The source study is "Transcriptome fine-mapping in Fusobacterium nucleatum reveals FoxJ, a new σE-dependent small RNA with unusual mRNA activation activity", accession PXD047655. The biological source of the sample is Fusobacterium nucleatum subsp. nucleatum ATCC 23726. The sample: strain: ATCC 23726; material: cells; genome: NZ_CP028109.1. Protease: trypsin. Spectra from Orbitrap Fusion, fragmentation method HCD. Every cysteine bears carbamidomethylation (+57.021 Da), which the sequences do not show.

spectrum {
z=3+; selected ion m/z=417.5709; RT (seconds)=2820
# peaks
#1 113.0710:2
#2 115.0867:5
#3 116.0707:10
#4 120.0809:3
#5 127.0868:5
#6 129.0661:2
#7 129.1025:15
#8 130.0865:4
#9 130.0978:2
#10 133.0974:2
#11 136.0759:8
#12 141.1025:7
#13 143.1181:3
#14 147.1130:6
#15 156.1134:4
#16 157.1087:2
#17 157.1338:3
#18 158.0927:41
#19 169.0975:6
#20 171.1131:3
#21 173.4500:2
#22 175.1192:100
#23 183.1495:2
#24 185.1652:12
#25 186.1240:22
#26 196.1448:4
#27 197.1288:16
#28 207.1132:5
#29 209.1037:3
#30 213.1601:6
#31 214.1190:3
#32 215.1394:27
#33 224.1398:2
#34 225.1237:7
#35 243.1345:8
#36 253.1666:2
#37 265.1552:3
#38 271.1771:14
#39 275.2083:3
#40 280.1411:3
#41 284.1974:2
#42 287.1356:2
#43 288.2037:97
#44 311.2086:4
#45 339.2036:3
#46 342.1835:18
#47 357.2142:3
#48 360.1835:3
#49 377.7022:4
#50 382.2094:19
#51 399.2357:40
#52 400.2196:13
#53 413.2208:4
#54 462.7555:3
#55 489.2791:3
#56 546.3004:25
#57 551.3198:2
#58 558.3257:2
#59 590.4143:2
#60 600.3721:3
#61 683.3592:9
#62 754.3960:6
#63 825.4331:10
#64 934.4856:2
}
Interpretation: NVIVAAHGNSLR, 99%
Modifications: none
Molecular formula: C53H91N19O16
Theoretical neutral mass: 1249.6891 Da
Precursor mass error: +1.4 ppm
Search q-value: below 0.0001
Protein: 2,3-bisphosphoglycerate-dependent phosphoglycerate mutase (gpmA, Q8RFG9)
Location: 175-186
Protein's organism: Fusobacterium nucleatum
Residues the ladder does not order: N1-V2, N9-S10
Assignments: 175.1192 -> y1, 288.2037 -> y2, 158.0927 -> y1-NH3, 546.3004 -> y5, 186.1240 -> a2, 342.1835 -> y6 2+, 271.1771 -> y2-NH3, 185.1652 -> internal VI-CO, 825.4331 -> y8, 683.3592 -> y6, 213.1601 -> internal VI, 754.3960 -> y7, 413.2208 -> y8 2+, 377.7022 -> y7 2+, 171.1131 -> internal VA, 214.1190 -> b2, 489.2791 -> y4, 209.1037 -> internal AH, 143.1181 -> internal VA-CO, 462.7555 -> y9 2+, 280.1411 -> internal AAH, 157.1087 -> y1-H2O, 284.1974 -> internal IVA, 551.3198 -> b6-NH3